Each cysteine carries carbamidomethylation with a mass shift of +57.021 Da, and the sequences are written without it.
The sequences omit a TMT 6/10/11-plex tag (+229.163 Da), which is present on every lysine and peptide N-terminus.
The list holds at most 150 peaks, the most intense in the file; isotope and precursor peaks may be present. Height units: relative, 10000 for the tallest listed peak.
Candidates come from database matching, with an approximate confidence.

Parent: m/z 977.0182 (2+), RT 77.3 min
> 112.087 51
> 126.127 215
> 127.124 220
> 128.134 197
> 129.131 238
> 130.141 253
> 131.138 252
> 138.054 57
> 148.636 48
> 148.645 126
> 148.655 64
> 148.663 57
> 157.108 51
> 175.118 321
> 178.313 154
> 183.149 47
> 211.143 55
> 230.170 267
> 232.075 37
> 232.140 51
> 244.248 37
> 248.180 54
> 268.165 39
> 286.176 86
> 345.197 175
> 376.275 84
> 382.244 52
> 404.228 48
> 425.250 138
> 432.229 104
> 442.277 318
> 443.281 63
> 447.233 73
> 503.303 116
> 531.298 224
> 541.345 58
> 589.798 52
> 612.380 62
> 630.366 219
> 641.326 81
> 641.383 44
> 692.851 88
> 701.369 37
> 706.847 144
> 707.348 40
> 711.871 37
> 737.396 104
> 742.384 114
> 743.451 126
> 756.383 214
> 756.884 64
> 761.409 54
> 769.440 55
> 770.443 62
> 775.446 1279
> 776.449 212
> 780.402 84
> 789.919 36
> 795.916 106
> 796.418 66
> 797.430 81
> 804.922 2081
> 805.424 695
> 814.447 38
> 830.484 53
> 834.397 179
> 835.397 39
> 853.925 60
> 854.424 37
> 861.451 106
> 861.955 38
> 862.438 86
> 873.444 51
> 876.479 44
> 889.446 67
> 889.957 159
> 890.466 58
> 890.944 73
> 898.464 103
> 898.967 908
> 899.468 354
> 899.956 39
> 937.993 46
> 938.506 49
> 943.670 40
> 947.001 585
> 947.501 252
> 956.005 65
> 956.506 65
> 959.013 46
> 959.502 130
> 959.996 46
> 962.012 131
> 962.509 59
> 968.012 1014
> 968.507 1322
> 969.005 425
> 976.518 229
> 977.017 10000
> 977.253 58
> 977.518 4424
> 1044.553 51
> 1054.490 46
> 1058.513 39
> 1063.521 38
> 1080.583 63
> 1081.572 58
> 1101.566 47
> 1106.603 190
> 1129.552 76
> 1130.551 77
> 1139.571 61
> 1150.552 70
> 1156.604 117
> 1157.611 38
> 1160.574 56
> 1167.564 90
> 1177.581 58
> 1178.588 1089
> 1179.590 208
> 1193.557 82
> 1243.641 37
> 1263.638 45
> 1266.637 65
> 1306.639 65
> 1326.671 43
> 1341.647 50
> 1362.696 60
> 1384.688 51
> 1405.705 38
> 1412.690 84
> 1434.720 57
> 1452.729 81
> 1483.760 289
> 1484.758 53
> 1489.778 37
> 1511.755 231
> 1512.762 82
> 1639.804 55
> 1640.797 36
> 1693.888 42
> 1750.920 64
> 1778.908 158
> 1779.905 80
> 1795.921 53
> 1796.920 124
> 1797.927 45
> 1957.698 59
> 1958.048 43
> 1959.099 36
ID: DSVVLSGGPDYAVPLGR and a sodium ion in place of a proton (+21.982 Da), position not fixed by the fragments
Probability correct: 0.90
Could also be: nothing close
Annotation:
mz,ion
112.087,Imm-R-NH3
126.127,tag reporter
127.124,tag reporter
128.134,tag reporter
129.131,tag reporter
130.141,tag reporter
131.138,tag reporter
157.108,y1-H2O
175.118,y1
183.149,PL-CO internal
211.143,PL internal
230.170,cleaved tag
232.140,y2
268.165,AVP internal
286.176,SVV internal
345.197,b1
425.250,y4-NH3
432.229,b2
442.277,y4
443.281,y4 iso1
503.303,a3
531.298,b3
541.345,y5
612.380,y6
630.366,b4
711.871,y14(2+)
743.451,b5
761.409,y15(2+)
775.446,y7
776.449,y7 iso1
795.916,y16-H2O(2+)
796.418,y16-H2O(2+) iso1
804.922,y16(2+)
805.424,y16(2+) iso1
830.484,b6
968.012,precursor-H2O(2+)
968.507,precursor-NH3(2+)
969.005,precursor-NH3(2+) iso1
977.017,precursor(2+)
977.518,precursor(2+) iso1
1160.574,b10-H2O
1178.588,b10
1179.590,b10 iso1
1193.557,y12-NH3
1306.639,y13-NH3
1341.647,b11
1384.688,a12
1405.705,y14-NH3
1412.690,b12
1483.760,a13
1484.758,a13 iso1
1511.755,b13
1512.762,b13 iso1
1750.920,a16
1778.908,b16
1779.905,b16 iso1

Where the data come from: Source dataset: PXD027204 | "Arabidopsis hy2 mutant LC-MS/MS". The sample is from Arabidopsis thaliana. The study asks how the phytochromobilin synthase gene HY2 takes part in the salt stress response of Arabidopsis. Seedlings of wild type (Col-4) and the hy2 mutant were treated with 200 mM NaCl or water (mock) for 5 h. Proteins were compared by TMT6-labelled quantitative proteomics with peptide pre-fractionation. Experimental condition: strain: Col-4; material: seedlings; genotype: wild type; medium: half-strength Murashige and Skoog, 1% sucrose, agar; fraction: 5. Digested with trypsin. How were the spectra acquired? On Orbitrap Fusion Lumos, using HCD.